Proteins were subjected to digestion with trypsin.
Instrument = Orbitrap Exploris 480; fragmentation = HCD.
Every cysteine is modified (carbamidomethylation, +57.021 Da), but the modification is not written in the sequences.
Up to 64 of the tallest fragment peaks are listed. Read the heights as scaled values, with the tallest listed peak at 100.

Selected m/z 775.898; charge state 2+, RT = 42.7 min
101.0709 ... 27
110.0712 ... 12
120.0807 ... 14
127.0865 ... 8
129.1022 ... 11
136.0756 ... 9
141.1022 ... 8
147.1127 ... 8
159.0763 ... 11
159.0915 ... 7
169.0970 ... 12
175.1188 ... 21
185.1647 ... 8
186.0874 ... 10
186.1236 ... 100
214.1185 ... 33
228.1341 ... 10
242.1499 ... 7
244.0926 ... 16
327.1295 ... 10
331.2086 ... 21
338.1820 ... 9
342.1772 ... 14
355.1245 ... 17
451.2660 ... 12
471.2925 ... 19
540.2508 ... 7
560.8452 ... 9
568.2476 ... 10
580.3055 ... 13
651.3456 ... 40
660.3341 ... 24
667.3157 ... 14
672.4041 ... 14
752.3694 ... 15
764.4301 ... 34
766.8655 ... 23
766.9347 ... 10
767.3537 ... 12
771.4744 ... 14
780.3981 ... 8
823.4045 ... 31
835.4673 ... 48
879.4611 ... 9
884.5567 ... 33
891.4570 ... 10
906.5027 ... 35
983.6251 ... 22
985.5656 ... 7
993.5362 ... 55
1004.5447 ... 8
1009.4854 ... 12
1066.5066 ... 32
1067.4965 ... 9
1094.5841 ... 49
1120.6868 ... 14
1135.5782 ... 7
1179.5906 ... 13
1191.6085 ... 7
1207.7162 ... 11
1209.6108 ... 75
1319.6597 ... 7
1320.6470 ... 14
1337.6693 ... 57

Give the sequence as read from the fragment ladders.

The precursor m/z of 775.898 at charge 2+ translates to a neutral mass of 1549.781 Da.

y ladder, read from the C-terminal end, beginning with water plus a proton (19.018):
y1 175.1188: +156.1010 = R
y2 338.1820: +163.0632 = Y
y3 451.2660: +113.0840 = L/I
y4 580.3055: +129.0395 = E
y5 651.3456: +71.0401 = A
y6 764.4301: +113.0845 = L/I
y7 835.4673: +71.0372 = A
y8 906.5027: +71.0354 = A
y9 993.5362: +87.0335 = S
y10 1094.5841: +101.0479 = T
y11 1209.6108: +115.0267 = D
y12 1337.6693: +128.0585 = Q
Mass difference, last y ion to MH+: 213.12 = maybe G + R, or N + V; order not shown

b-ion series, N-terminus onward, starting at 1.007 (a proton):
b2 214.1185: +213.1112 = maybe G + R, or N + V; order not shown
b3 342.1772: +128.0587 = Q

What the steps support is (213.1112 Da)QDTSAALAELYR; they leave the rest open. L is written for L/I.

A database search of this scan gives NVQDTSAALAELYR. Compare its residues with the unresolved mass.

- NV: calculated 213.111, observed 213.1112
Its calculated mass is 1549.774 Da, and the precursor gives 1549.781.

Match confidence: 0.99
Annotation:
- 186.1236: a(2)+
- 1209.6108: y(11)+
- 1337.6693: y(12)+
- 993.5362: y(9)+
- 1094.5841: y(10)+
- 835.4673: y(7)+
- 651.3456: y(5)+
- 906.5027: y(8)+
- 764.4301: y(6)+
- 214.1185: b(2)+
- 101.0709: Q immonium
- 660.3341: y(12)-H2O++
- 175.1188: y(1)+
- 244.0926: int QD
- 342.1772: b(3)+
- 1320.6470: y(12)-NH3+
- 580.3055: y(4)+
- 451.2660: y(3)+
- 159.0763: int SA
- 228.1341: int VQ
- 136.0756: Y immonium
- 338.1820: y(2)+
- 1191.6085: y(11)-H2O+
- 1319.6597: y(12)-H2O+